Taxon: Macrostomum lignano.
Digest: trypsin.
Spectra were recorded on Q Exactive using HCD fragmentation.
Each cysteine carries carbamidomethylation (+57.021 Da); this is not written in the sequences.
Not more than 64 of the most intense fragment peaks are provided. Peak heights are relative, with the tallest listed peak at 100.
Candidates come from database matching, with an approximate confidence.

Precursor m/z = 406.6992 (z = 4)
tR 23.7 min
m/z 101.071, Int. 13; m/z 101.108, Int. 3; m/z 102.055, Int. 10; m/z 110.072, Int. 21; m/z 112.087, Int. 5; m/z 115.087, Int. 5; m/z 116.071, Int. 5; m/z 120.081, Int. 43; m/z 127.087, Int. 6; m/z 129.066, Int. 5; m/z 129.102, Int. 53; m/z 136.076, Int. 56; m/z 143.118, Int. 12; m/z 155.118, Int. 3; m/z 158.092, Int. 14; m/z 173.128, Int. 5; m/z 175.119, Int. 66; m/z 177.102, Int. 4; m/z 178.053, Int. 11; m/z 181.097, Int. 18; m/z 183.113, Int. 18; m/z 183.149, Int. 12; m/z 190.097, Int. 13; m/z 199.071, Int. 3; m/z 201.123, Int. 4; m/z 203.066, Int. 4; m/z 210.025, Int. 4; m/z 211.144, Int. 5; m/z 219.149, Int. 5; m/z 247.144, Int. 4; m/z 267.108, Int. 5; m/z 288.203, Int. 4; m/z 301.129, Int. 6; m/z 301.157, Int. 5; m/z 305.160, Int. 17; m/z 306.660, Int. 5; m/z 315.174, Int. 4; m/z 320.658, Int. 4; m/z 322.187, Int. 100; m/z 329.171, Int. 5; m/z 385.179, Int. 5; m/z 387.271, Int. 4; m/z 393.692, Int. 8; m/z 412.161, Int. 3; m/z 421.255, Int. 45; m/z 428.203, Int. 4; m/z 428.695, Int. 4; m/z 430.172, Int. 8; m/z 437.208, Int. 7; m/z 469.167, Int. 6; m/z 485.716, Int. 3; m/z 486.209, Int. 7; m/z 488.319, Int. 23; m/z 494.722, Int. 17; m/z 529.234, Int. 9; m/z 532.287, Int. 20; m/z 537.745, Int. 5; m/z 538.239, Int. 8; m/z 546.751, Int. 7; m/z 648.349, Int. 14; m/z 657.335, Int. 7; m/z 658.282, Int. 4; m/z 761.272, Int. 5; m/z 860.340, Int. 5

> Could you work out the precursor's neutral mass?
With 1.00728 as the proton mass, (m/z − 1.00728) × 4 = 1622.768 Da.

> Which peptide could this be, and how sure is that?
KVEYHESDSQVFR
ID confidence: 99%
Other possibilities: none close

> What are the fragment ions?
175.119: y1
322.187: y2
421.255: y3
657.335: b5
329.171: b5++
393.692: b6++
437.208: b7++
494.722: b8++
538.239: b9++
158.092: y1-NH3
305.160: y2-NH3
532.287: y4-NH3
211.144: b2-NH3
320.658: b5-NH3++
385.179: b6-NH3++
428.203: b7-H2O++
428.695: b7-NH3++
485.716: b8-H2O++
486.209: b8-NH3++
529.234: b9-H2O++
101.108: a1
203.066: int SD
219.149: int VF-CO
247.144: int VF
267.108: int HE
301.129: int YH
412.161: int EYH-H2O
430.172: int EYH
469.167: int HESD
101.071: immonium Q
102.055: immonium E
110.072: immonium H
112.087: immonium R-NH3
120.081: immonium F
136.076: immonium Y

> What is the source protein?
VWFD domain-containing protein (A0A1I8H5S9), residues 579 to 591; number of other genes with the same peptide: 3.

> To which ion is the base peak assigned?
m/z 322.187 corresponds to y2, i.e. the last 2 residues (FR), charge 1+.

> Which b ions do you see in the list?
b5, b6, b7, b8 and b9.